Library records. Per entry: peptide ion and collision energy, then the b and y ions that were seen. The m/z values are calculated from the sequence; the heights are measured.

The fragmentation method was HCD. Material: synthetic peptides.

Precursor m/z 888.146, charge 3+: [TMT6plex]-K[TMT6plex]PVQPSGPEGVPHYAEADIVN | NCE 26
232.129		61 = y2;
294.218		61 = b1^2;
392.278		61 = b3^2;
456.308		393 = b4^2;
548.350		121 = b6^2;
576.861		121 = b7^2;
587.428		91 = b1;
689.908		121 = b9^2;
718.419		212 = b10^2;
767.953		999 = b11^2;
885.009		182 = b13^2;
911.608		91 = b4;
966.541		91 = b14^2;
1002.059		61 = b15^2;
1128.532		91 = y10;
1159.613		91 = b18^2;
1216.155		61 = b19^2

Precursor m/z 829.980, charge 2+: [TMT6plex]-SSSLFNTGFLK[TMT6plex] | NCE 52
317.202		669 = b1;
376.276		250 = y1;
404.234		699 = b2;
489.360		110 = y2;
491.266		999 = b3;
604.350		280 = b4;
636.428		20 = y3;
693.450		20 = y4;
751.419		90 = b5;
865.462		50 = b6;
966.509		10 = b7

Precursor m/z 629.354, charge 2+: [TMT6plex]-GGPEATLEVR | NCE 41
175.119		759 = y1;
274.187		999 = y2;
287.192		180 = b1;
344.213		200 = b2;
403.230		50 = y3;
441.266		20 = b3;
516.314		60 = y4;
570.308		529 = b4;
617.362		60 = y5;
641.346		519 = b5;
688.399		240 = y6;
742.393		599 = b6;
817.441		30 = y7;
855.477		210 = b7;
914.494		90 = y8;
971.516		100 = y9;
984.520		290 = b8

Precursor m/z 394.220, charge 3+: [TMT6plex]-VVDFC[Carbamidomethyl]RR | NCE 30
166.114		10 = y2^2;
175.119		140 = y1;
246.129		20 = y3^2;
319.663		999 = y4^2;
329.239		180 = b1;
377.177		10 = y5^2;
426.711		50 = y6^2;
428.307		110 = b2;
491.251		10 = y3;
503.771		30 = b6^2;
543.334		579 = b3;
690.402		30 = b4

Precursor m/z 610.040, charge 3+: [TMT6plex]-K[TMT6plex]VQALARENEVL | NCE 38
132.102		367 = y1;
231.170		265 = y2;
294.218		897 = b1^2;
343.752		489 = b2^2;
407.781		999 = b3^2;
443.300		856 = b4^2;
499.842		795 = b5^2;
535.360		755 = b6^2;
587.428		143 = b1;
613.411		61 = b7^2;
677.932		41 = b8^2;
734.954		143 = b9^2;
759.400		61 = y6;
799.475		489 = b10^2;
814.555		41 = b3;
830.437		163 = y7;
849.009		82 = b11^2;
885.592		41 = b4;
943.521		143 = y8;
998.676		41 = b5;
1014.558		245 = y9;
1069.713		20 = b6;
1142.616		184 = y10;
1241.685		204 = y11

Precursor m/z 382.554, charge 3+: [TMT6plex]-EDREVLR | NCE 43
175.119		999 = y1;
288.203		90 = y2;
315.674		70 = b3^2;
336.711		50 = y5^2;
359.213		60 = b1;
380.195		80 = b4^2;
387.271		50 = y3;
394.225		50 = y6^2;
429.730		10 = b5^2;
474.240		60 = b2;
516.314		50 = y4;
759.383		30 = b4

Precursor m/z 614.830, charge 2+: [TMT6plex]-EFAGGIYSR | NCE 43
175.119		749 = y1;
262.151		140 = y2;
359.213		649 = b1;
425.214		100 = y3;
506.281		280 = b2;
538.298		30 = y4;
577.318		180 = b3;
595.320		50 = y5;
634.340		270 = b4;
652.341		120 = y6;
691.361		999 = b5;
723.378		130 = y7;
804.445		230 = b6;
870.447		220 = y8;
967.509		30 = b7

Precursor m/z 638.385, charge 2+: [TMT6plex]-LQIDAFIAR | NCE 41
175.119		739 = y1;
246.156		120 = y2;
343.254		350 = b1;
359.240		60 = y3;
403.232		20 = y7^2;
471.313		420 = b2;
506.309		60 = y4;
577.346		999 = y5;
584.397		110 = b3;
692.373		120 = y6;
699.424		719 = b4;
770.461		619 = b5;
805.457		100 = y7;
917.529		380 = b6;
933.515		170 = y8;
1030.613		50 = b7

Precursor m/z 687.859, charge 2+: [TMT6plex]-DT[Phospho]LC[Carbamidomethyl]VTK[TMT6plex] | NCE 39
345.197		999 = b1;
376.276		699 = y1;
477.323		749 = y2;
526.211		160 = b2;
576.392		360 = y3;
736.422		470 = y4;
799.326		40 = b4;
849.507		500 = y5;
898.394		20 = b5

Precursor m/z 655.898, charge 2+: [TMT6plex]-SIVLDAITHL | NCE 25
269.161		999 = y2;
370.208		470 = y3;
554.330		353 = y5;
590.350		881 = b9^2;
757.466		441 = b5;
828.503		353 = b6;
941.587		500 = b7;
1042.635		881 = b8

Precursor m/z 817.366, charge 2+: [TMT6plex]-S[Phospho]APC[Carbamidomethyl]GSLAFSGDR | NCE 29
175.119		999 = y1;
347.167		100 = y3;
397.169		629 = b1;
434.199		150 = y4;
468.206		180 = b2;
565.258		30 = b3;
581.268		130 = y5;
583.767		110 = y11^2;
652.305		150 = y6;
765.389		70 = y7;
869.343		50 = b6;
909.442		120 = y9;
1053.464		70 = b8;
1069.473		70 = y10;
1166.526		639 = y11;
1237.563		330 = y12;
1459.613		30 = b12

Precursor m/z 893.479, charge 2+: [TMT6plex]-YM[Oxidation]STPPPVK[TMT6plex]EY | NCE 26
393.234		100 = b1;
529.808		50 = y7^2;
540.269		60 = b2;
627.301		70 = b3;
668.382		90 = y3;
728.349		509 = b4;
738.420		160 = b9^2;
802.942		330 = b10^2;
864.503		70 = y5;
961.556		150 = y6;
1058.608		999 = y7;
1118.575		30 = b8;
1159.656		70 = y8;
1246.688		80 = y9;
1393.724		80 = y10